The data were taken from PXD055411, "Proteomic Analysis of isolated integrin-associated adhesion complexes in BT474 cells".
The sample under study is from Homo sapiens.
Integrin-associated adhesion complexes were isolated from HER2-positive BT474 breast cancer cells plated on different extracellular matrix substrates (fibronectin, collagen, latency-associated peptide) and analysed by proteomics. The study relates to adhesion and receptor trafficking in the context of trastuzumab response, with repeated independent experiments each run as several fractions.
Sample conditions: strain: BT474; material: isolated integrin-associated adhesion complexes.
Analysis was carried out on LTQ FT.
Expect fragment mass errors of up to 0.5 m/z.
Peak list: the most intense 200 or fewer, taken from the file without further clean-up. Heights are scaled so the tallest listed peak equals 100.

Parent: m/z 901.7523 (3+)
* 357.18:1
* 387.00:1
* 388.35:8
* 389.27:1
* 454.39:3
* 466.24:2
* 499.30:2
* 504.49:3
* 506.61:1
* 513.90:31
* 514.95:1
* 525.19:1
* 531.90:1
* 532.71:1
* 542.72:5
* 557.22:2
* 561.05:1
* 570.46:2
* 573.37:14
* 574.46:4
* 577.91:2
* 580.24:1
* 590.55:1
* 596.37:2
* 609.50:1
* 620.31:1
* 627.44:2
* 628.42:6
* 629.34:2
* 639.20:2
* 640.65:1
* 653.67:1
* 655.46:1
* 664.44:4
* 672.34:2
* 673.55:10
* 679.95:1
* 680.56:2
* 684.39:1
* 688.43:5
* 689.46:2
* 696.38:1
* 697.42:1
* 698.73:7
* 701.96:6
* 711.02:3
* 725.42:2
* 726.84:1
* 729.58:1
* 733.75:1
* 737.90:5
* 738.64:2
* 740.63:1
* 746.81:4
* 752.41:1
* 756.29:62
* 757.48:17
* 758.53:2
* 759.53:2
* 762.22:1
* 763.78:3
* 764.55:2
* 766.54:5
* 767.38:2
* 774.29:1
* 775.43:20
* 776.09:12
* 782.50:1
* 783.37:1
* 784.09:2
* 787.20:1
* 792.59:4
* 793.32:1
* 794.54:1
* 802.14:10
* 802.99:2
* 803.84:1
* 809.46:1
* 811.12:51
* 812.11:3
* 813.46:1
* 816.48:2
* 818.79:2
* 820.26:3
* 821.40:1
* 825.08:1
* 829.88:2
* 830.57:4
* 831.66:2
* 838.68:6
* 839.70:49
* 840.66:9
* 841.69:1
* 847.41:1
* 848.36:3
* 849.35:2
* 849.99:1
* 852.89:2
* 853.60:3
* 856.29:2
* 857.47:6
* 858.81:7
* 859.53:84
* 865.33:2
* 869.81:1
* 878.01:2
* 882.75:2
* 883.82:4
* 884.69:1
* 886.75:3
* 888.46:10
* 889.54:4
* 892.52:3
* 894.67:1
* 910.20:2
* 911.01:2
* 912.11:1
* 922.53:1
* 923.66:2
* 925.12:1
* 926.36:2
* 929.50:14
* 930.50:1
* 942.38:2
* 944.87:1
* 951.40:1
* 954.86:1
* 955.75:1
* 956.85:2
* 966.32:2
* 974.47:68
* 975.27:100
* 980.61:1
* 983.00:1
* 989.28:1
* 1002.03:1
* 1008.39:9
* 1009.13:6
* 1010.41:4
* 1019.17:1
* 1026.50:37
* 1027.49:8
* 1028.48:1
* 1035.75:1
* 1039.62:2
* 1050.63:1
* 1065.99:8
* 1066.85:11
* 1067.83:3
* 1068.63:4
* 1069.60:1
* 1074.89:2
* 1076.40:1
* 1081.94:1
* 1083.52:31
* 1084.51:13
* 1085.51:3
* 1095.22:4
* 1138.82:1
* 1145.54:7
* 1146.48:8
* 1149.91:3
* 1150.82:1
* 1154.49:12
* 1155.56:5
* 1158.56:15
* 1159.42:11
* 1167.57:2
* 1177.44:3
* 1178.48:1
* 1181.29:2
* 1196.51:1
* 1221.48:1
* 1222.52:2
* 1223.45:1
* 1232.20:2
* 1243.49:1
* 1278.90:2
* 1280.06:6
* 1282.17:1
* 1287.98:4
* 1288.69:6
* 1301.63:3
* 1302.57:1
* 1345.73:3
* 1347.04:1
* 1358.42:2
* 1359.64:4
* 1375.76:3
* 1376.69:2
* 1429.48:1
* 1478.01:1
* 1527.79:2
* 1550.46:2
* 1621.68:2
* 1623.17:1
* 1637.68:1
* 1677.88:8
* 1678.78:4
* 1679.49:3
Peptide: GAP(+15.99)GDRGEP(+15.99)GPPGPAGFAGPP(+15.99)GADGQP(+15.99)GAK (confidence 0.65); or GAP(+15.99)GDRGEPGPP(+15.99)GPAGFAGPP(+15.99)GADGQP(+15.99)GAK (confidence 0.15); or GAP(+15.99)GDRGEPGP(+15.99)PGPAGFAGPP(+15.99)GADGQP(+15.99)GAK (confidence 0.15)
Localization is not certain.
Protein match: Collagen alpha-1(I) chain (COL1A1, P02452); Neutral mass: 2702.235 Da
Peak assignments (first sequence): y4+ at 388.35; y6+ at 573.37; y7+ at 688.43; y9+ at 816.48; y10+ at 929.50; y11+ at 1026.50; y11++ at 513.90; y12+ at 1083.52; y13+ at 1154.49; y14+ at 1301.63; y18++ at 792.59; y22++ at 974.47; y25++ at 1145.54; y28+++ at 859.53; b7+ at 627.44; b8+ at 756.29; b10+ at 926.36; b13+ at 1177.44; b15+ at 1345.73; b15++ at 673.55; b16++ at 701.96; b17++ at 775.43; b18++ at 811.12; b19+ at 1677.88; b19++ at 839.70; b24++ at 1065.99; b26++ at 1158.56; y5-NH3+ at 499.30; b18-H2O++ at 802.14; b23++ or y11-H2O+ at 1008.39; y4+ isotope at 389.27; y6+ isotope at 574.46; y7+ isotope at 689.46; b8+ isotope at 757.48; y10+ isotope at 930.50; y11+ isotope at 1027.49; y12+ isotope at 1084.51; y13+ isotope at 1155.56; b13+ isotope at 1178.48; y14+ isotope at 1302.57; b19+ isotope at 1678.78